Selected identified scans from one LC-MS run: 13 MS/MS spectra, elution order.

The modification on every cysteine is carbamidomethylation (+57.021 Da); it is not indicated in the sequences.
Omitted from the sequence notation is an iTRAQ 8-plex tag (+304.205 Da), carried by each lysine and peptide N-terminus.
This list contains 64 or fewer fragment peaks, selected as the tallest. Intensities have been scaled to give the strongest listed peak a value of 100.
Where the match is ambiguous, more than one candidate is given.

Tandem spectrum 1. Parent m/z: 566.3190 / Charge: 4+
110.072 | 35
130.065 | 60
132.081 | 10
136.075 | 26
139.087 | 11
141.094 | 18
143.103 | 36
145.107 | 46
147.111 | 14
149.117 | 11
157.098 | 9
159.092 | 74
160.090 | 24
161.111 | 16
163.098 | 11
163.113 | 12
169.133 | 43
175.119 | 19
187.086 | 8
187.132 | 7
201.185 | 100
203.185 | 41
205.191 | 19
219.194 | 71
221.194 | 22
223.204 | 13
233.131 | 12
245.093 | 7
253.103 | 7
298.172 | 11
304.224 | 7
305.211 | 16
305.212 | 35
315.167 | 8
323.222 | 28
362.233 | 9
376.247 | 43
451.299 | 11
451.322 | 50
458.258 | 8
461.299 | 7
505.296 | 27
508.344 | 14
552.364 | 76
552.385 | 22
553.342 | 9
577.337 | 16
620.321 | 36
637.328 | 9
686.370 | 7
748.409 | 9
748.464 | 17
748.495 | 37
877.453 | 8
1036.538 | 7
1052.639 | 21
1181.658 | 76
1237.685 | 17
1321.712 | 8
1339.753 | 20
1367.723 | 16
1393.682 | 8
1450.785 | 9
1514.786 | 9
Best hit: AEDKEWM[Oxidation]PVTK 98%
Modified residues: oxidation on M7
Calculated mass: 2261.2494 Da
Backbone bonds with an ion: 9 of 10
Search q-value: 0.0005
Order taken from the database: P8-V9
Annotation:
159.092 → immonium W
305.212 → intact tag
376.247 → b1
451.322 → y1
505.296 → b2
552.364 → y2
620.321 → b3
748.495 → y4
1052.639 → b4
1181.658 → b5
1339.753 → a6
1367.723 → b6
1450.785 → b7-CH4SO
1514.786 → b7

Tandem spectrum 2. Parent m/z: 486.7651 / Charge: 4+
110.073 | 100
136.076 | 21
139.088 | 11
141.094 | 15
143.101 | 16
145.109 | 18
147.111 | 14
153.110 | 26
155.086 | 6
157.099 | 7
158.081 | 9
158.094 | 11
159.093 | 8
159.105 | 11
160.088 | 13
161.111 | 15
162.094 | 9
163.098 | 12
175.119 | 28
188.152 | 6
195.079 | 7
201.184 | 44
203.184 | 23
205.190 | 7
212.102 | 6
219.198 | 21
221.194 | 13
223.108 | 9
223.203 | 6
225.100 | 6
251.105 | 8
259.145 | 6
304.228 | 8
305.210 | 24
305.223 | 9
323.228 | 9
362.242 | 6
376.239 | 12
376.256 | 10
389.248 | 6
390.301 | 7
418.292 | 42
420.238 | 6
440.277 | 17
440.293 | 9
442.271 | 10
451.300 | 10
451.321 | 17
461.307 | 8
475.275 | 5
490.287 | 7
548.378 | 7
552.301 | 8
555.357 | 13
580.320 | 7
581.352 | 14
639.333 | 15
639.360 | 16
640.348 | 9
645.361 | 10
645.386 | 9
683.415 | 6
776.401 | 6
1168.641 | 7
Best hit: IHQENELHSYLTR 90%
Modified residues: only the fixed ones
Calculated mass: 1943.0168 Da
Backbone bonds with an ion: 6 of 12
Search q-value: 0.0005
Order taken from the database: E4-L7, H8-Y10, L11-T12
Annotation:
110.073 → immonium H
136.076 → immonium Y
158.094 → y1-NH3
175.119 → y1
259.145 → y2-NH3
389.248 → y3
390.301 → a1
418.292 → b1
555.357 → b2
683.415 → b3
776.401 → y6
1168.641 → b7

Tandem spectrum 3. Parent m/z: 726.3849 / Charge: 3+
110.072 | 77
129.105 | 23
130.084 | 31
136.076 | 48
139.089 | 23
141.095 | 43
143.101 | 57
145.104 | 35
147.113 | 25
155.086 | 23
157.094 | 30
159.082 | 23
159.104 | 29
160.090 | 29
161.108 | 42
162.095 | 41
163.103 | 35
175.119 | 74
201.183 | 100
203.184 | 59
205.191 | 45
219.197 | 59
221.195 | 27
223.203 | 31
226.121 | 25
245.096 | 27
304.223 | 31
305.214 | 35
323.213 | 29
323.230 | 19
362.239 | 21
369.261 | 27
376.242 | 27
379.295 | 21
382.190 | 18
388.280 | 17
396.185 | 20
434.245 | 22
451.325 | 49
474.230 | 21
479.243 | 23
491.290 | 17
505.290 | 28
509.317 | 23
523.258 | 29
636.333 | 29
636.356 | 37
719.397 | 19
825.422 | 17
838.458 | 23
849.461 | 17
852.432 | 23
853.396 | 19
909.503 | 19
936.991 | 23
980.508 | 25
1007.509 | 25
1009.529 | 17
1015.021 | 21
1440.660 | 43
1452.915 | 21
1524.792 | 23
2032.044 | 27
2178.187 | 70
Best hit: KMEAEQTDLSFNR 90%
Modified residues: only the fixed ones
Calculated mass: 2176.1408 Da
Backbone bonds with an ion: 5 of 12
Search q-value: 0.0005
Order taken from the database: M2-Q6, T7-D8, S10-N12
Annotation:
175.119 → y1
305.214 → intact tag
369.261 → b1 2+
523.258 → y4
636.356 → y5
852.432 → y7
1440.660 → y12
1524.792 → b8-NH3

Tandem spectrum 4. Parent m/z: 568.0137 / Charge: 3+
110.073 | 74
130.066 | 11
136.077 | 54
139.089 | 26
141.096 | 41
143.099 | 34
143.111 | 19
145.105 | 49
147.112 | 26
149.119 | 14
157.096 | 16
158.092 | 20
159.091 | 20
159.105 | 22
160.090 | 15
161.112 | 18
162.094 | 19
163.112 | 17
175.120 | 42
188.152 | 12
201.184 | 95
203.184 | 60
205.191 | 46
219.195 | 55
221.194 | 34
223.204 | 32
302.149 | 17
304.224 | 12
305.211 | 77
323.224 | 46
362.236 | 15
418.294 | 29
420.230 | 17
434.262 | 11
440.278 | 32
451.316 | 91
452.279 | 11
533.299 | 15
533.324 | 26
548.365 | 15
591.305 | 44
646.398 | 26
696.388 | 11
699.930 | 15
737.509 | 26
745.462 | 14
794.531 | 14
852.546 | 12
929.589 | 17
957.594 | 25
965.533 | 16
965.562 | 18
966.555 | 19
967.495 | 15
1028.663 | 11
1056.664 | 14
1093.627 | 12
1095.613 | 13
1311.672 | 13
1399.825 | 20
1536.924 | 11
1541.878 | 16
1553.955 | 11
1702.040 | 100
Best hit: KGYVITISGR 90%
Modified residues: only the fixed ones
Calculated mass: 1701.0399 Da
Backbone bonds with an ion: 7 of 9
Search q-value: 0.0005
Order taken from the database: T6-I7, S8-G9
Annotation:
136.077 → immonium Y
158.092 → y1-NH3
160.090 → y3 2+
175.120 → y1
302.149 → y3-NH3
305.211 → intact tag
533.299 → y5
646.398 → y6
737.509 → b1
745.462 → y7
794.531 → b2
929.589 → a3
957.594 → b3
965.533 → y9
1028.663 → a4
1056.664 → b4
1702.040 → precursor

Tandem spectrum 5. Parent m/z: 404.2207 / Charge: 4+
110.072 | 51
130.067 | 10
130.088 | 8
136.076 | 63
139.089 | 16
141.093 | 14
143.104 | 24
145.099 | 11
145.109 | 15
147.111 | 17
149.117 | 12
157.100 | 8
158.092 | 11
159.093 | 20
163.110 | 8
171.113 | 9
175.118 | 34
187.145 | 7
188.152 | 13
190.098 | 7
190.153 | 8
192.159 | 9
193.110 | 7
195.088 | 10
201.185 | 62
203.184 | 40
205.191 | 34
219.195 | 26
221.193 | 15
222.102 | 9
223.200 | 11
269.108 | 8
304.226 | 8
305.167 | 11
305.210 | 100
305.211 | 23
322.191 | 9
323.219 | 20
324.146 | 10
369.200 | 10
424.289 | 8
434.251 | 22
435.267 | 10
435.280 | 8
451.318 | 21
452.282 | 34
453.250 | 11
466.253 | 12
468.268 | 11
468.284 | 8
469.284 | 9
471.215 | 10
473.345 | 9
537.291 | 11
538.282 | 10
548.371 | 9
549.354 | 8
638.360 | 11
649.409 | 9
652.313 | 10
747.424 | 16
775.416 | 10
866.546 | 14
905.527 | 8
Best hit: FWHMQEK 95%
Modified residues: only the fixed ones
Calculated mass: 1612.8645 Da
Backbone bonds with an ion: 4 of 6
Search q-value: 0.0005
Order taken from the database: M4-E6
Annotation:
110.072 → immonium H
159.093 → immonium W
305.211 → intact tag
424.289 → a1
451.318 → y1
452.282 → b1
638.360 → b2
747.424 → a3
775.416 → b3

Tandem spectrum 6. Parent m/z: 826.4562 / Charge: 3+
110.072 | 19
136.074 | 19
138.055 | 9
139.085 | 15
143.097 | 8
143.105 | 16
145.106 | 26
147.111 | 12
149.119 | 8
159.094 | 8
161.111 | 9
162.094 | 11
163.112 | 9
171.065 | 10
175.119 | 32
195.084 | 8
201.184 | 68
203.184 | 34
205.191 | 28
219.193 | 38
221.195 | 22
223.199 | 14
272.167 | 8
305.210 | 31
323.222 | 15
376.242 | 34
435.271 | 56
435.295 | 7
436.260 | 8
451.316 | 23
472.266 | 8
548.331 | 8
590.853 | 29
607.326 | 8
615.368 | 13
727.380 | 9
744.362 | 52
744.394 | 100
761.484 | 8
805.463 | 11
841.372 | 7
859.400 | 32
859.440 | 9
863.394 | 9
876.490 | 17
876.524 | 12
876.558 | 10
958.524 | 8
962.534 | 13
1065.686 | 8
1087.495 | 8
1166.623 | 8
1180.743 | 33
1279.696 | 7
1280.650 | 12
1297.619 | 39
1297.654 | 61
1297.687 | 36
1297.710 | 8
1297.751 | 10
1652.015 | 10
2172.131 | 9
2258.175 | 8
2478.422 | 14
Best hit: AGSLKDPLLDDHGDFIR 90%
Modified residues: only the fixed ones
Calculated mass: 2476.3535 Da
Backbone bonds with an ion: 5 of 16
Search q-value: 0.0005
Order taken from the database: A1-K5, P7-D10, D11-D14, F15-I16
Annotation:
110.072 → immonium H
175.119 → y1
305.210 → intact tag
435.271 → y3
859.400 → y7
1065.686 → b5
1297.654 → y11

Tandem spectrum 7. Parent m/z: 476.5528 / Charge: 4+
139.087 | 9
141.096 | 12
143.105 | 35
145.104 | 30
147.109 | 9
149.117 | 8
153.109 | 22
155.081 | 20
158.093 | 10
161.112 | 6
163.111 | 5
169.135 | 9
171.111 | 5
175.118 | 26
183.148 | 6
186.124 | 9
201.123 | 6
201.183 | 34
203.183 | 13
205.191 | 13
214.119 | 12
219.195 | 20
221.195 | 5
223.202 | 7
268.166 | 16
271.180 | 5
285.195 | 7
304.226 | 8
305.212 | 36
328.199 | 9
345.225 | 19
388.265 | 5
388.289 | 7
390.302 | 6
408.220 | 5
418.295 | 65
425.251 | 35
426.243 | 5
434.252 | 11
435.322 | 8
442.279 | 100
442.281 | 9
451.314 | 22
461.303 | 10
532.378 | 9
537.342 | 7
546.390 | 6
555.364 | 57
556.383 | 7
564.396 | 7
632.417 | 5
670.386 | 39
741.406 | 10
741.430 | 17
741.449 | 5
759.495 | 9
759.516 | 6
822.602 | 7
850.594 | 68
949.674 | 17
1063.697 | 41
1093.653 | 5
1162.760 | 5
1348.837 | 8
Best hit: LKVNVADLPGLR 99%
Modified residues: only the fixed ones
Calculated mass: 1902.1876 Da
Backbone bonds with an ion: 10 of 11
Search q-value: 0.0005
Order taken from the database: G10-L11
Annotation:
155.081 → internal PG
158.093 → y1-NH3
171.111 → internal VA
175.118 → y1
186.124 → internal VN-CO
214.119 → internal VN
268.166 → internal LPG
271.180 → y2-NH3
305.212 → intact tag
328.199 → y3-NH3
345.225 → y3
390.302 → a1
418.295 → b1
425.251 → y4-NH3
442.279 → y4
532.378 → internal KV
555.364 → y5
670.386 → y6
741.430 → y7
822.602 → a2
850.594 → b2
949.674 → b3
1063.697 → b4
1162.760 → b5
1348.837 → b7

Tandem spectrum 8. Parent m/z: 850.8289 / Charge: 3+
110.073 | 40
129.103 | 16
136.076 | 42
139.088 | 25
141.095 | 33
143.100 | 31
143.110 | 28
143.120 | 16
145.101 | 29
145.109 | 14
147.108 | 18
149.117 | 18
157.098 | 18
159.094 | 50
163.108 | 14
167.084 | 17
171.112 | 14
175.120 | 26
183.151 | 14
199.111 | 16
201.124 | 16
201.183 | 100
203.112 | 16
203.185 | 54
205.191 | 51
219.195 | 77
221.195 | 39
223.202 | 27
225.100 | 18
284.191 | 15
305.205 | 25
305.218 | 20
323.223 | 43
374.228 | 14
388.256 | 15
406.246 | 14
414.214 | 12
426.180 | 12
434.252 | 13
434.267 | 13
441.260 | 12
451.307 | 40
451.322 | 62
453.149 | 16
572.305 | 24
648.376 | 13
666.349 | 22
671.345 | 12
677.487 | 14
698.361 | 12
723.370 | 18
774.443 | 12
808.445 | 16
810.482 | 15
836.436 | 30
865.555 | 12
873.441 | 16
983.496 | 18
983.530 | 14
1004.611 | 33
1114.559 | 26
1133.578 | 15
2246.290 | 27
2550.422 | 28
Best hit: TMEGIFMKPTELLK 90%
Modified residues: only the fixed ones
Calculated mass: 2549.4729 Da
Backbone bonds with an ion: 8 of 13
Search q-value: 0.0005
Order taken from the database: T1-E3, P9-E11
Annotation:
451.322 → y1
666.349 → b3
677.487 → y3
723.370 → b4
836.436 → b5
983.530 → b6
1004.611 → y6
1114.559 → b7

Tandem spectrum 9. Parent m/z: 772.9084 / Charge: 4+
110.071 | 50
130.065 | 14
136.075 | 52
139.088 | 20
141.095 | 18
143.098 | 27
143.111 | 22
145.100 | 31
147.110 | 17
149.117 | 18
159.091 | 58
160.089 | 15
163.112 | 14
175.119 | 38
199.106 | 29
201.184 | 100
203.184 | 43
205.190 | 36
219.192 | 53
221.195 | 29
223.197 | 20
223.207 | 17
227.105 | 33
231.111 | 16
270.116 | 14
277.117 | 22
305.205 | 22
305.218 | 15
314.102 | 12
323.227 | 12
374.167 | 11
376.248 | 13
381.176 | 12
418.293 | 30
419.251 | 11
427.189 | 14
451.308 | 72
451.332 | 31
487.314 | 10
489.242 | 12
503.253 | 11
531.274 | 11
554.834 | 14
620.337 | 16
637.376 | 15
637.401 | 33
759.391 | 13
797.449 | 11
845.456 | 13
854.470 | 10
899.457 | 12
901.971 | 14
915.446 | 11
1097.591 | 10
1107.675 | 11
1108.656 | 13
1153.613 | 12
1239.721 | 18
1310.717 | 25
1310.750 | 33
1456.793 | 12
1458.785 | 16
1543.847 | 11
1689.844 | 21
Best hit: NKQEMAFYSLPEFEEWK 90%
Modified residues: only the fixed ones
Calculated mass: 3087.6144 Da
Backbone bonds with an ion: 7 of 16
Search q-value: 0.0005
Order taken from the database: K2-E4, F7-S9, L10-F13, W16-K17
Annotation:
136.075 → immonium Y
159.091 → immonium W
419.251 → b1
554.834 → b4 2+
637.401 → y2
845.456 → b9-H2O 2+
854.470 → b9 2+
1097.591 → b13 2+
1108.656 → b4
1153.613 → y6-H2O
1239.721 → b5
1310.750 → b6

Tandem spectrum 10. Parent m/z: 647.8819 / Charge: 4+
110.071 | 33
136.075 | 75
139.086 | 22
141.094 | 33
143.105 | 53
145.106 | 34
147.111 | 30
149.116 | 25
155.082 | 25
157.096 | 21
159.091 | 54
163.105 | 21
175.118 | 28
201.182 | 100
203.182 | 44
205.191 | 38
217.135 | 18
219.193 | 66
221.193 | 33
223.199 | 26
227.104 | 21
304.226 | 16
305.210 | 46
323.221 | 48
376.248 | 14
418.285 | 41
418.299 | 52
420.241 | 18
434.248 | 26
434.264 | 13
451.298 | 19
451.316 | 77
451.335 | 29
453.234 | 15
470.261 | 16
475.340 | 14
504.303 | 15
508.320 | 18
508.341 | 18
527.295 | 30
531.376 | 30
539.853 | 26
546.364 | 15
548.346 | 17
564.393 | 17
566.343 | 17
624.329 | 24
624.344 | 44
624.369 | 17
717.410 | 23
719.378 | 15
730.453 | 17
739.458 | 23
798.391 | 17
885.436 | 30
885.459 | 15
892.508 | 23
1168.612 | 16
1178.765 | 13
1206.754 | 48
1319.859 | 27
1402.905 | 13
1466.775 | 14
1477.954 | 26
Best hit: KLVEQLTGLISSSPGPPTR 99%
Modified residues: only the fixed ones
Calculated mass: 2587.5159 Da
Backbone bonds with an ion: 12 of 18
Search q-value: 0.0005
Order taken from the database: K1-V3, P16-T18
Annotation:
175.118 → y1
305.210 → intact tag
453.234 → y4-NH3
470.261 → y4
475.340 → b3 2+
527.295 → y5
539.853 → b4 2+
624.344 → y6
730.453 → b8-H2O 2+
739.458 → b8 2+
798.391 → y8
885.436 → y9
1168.612 → y12
1178.765 → a5
1206.754 → b5
1319.859 → b6
1402.905 → b7-H2O

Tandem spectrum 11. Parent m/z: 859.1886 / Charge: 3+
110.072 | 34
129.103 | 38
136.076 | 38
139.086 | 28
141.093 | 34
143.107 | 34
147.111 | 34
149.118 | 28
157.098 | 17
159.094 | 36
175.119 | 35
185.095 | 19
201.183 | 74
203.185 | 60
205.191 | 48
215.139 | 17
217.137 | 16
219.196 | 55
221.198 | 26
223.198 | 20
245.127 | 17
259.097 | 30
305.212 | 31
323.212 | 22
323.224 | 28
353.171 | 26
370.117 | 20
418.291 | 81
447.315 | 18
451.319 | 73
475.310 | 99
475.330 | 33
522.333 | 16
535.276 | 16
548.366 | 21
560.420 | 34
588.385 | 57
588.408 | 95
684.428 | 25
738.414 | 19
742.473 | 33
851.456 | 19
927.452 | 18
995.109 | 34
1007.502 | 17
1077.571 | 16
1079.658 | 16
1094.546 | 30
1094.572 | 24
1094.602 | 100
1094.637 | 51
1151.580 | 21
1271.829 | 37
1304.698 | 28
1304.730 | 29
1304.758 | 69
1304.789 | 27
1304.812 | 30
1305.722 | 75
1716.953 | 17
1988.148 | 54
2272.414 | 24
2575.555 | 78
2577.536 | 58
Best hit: LGIPGPKPLPFLGTALGYR 90%
Modified residues: only the fixed ones
Calculated mass: 2574.5511 Da
Backbone bonds with an ion: 7 of 18
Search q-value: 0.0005
Order taken from the database: P4-G5, P6-K7, P8-L9, P10-Y18
Annotation:
136.076 → immonium Y
175.119 → y1
305.212 → intact tag
418.291 → b1
447.315 → a2
475.310 → b2
588.408 → b3
684.428 → internal PGPK
742.473 → b5
1077.571 → y10-NH3
1079.658 → y18 2+
1094.602 → y10
1271.829 → b7
1304.730 → y12
1988.148 → y16
2575.555 → precursor

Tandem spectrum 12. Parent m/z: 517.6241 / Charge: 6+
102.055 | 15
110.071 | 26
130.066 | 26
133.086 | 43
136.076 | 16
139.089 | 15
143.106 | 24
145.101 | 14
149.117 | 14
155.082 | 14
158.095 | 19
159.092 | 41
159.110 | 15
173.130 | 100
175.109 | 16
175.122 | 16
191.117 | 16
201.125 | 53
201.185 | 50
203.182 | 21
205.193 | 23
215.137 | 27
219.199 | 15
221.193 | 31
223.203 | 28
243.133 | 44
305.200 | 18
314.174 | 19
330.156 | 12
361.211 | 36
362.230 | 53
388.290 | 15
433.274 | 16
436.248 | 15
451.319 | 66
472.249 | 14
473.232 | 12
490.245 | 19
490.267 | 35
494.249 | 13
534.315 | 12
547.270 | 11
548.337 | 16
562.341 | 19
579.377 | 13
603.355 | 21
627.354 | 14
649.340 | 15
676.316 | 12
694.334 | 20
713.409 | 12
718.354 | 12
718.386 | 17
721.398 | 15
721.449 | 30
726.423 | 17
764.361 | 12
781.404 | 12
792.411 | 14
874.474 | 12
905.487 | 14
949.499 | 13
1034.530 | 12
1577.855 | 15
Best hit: GATDDKGPVAGWLNALEAFQK 90%
Modified residues: only the fixed ones
Calculated mass: 3099.7121 Da
Backbone bonds with an ion: 9 of 20
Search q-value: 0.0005
Order taken from the database: K6-G7, P8-G11, W12-F19
Annotation:
102.055 → immonium E
159.092 → immonium W
362.230 → b1
433.274 → b2
451.319 → y1
534.315 → b3
562.341 → y2-NH3
579.377 → y2
627.354 → b7 2+
649.340 → b4
764.361 → b5
1577.855 → b11

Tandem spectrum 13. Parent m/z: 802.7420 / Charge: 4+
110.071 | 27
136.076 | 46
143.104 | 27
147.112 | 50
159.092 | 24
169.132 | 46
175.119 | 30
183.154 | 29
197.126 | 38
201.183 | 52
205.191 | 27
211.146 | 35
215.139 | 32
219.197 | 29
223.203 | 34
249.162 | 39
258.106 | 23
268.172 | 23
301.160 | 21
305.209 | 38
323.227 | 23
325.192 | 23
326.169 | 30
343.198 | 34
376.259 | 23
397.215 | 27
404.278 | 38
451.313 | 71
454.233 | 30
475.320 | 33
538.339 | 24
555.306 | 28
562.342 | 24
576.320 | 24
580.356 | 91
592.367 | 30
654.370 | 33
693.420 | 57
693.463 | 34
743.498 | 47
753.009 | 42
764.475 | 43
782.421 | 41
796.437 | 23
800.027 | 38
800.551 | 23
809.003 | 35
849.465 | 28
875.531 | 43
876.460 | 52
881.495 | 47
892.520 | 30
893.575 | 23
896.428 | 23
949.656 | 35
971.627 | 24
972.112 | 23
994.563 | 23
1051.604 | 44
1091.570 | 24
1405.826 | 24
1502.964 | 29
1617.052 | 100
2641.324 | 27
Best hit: VLKPLLSGSIPVEQFVQALEK 90%
Modified residues: only the fixed ones
Calculated mass: 3206.9410 Da
Backbone bonds with an ion: 6 of 20
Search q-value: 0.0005
Order taken from the database: L2-K3, P4-I10, P11-Q17, A18-L19
Annotation:
305.209 → intact tag
326.169 → internal PVE
404.278 → b1
451.313 → y1
555.306 → internal PLLSGS
562.342 → y2-H2O
580.356 → y2
764.475 → y4
800.027 → b10-H2O 2+
949.656 → b3
1617.052 → b10

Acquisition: The sample derives from Felis catus. Sample details: time: 7 days post-infection. Protease used: trypsin. The instrument used was TripleTOF 5600.